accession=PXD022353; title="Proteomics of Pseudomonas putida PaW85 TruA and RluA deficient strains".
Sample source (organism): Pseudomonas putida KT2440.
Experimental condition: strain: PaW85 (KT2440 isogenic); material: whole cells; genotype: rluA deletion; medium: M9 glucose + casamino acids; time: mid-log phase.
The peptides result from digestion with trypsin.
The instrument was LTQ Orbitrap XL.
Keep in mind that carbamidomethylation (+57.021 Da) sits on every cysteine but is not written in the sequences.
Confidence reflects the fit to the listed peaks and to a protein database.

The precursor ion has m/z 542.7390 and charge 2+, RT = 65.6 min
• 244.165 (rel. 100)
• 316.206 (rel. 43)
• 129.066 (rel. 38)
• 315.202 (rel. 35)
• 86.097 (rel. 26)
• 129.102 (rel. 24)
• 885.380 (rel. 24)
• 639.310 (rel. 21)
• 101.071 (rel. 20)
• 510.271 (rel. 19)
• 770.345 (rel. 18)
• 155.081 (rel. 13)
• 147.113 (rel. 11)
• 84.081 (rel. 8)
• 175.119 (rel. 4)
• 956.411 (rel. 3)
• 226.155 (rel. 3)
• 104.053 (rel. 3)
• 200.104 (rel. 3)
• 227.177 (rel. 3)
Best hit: GAADMETAYR, 0.99
Mods: none
Chemical formula: C44H69N13O17S
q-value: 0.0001
Taxon: Pseudomonas putida
Observed mass: 1083.463 Da
Order not shown by the fragments: G1-A2, T7-Y9
Assigned peaks:
• 244.165 (rel. 100) [unknown]
• 316.206 (rel. 43) [unknown]
• 129.066 (rel. 38) [b2+]
• 315.202 (rel. 35) [unknown]
• 86.097 (rel. 26) [unknown]
• 129.102 (rel. 24) [unknown]
• 885.380 (rel. 24) [y7+]
• 639.310 (rel. 21) [y5+]
• 101.071 (rel. 20) [a2+]
• 510.271 (rel. 19) [y4+]
• 770.345 (rel. 18) [y6+]
• 155.081 (rel. 13) [unknown]
• 147.113 (rel. 11) [unknown]
• 84.081 (rel. 8) [unknown]
• 175.119 (rel. 4) [y1+]
• 956.411 (rel. 3) [y8+]
• 226.155 (rel. 3) [unknown]
• 104.053 (rel. 3) [imm M]
• 200.104 (rel. 3) [b3+]
• 227.177 (rel. 3) [unknown]